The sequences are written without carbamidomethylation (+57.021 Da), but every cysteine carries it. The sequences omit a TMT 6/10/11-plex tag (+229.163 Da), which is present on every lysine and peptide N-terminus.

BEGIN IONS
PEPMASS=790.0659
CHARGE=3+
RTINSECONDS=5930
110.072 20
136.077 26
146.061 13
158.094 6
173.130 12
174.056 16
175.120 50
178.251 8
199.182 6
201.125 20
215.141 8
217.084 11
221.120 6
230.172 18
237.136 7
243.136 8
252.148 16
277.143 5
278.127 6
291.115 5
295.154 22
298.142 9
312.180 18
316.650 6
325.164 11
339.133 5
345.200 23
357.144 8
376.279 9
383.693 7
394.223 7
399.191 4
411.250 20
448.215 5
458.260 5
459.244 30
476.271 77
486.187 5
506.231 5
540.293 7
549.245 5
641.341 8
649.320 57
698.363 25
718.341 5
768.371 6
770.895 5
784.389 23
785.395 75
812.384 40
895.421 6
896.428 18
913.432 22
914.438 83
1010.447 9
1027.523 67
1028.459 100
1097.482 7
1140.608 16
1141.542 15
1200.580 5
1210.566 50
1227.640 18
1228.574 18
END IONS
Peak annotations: 1028.459 b6, 914.438 y8, 785.395 y7, 1027.523 y9, 649.320 b3, 1210.566 b8-H2O, 175.120 y1, 812.384 b4, 459.244 b2, 136.077 Y immonium, 698.363 y6, 784.389 parent-NH3³⁺, 345.200 b1, 295.154 y2-NH3, 913.432 b5, 411.250 y3, 110.072 H immonium, 201.125 internal-LS, 230.172 cleaved tag, 1227.640 y11, 896.428 y8-H2O, 312.180 y2, 1228.574 b8, 1140.608 y10, 1141.542 b7, 173.130 internal-LS-CO, 217.084 internal-TD, 1010.447 b6-H2O, 215.141 internal-IE-CO, 243.136 internal-IE, 641.341 y5, 237.136 internal-VH, 540.293 y4, 394.223 y3-NH3, 895.421 b5-H2O, 158.094 y1-NH3, 768.371 y7-NH3, 1200.580 a8
Potential peptides:
1. DNW[+3.9949]YTDLSIIESGTEVHR (90%)
Modified residues: oxidation to kynurenine on W3
Formula: C100[13C]4H159N26[15N]O36
Mass error: +9.0 ppm
Bond coverage: 17 of 17
Protein match: ResB family protein (Dhaf_3358, B8G2M6)
Position in protein: 230-247
Taxon: Desulfitobacterium hafniense
Observed mass: 2367.176 Da
Residues whose order the peaks leave open: none

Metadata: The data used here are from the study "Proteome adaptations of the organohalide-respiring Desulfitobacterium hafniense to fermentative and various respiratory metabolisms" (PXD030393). Species sampled: Desulfitobacterium hafniense DCB-2. The sample: strain: DCB-2; material: cells; extract: OFF-Gel peptide fraction; fraction: 01. Protease for the digest: trypsin. Acquired on Orbitrap Fusion Lumos with HCD.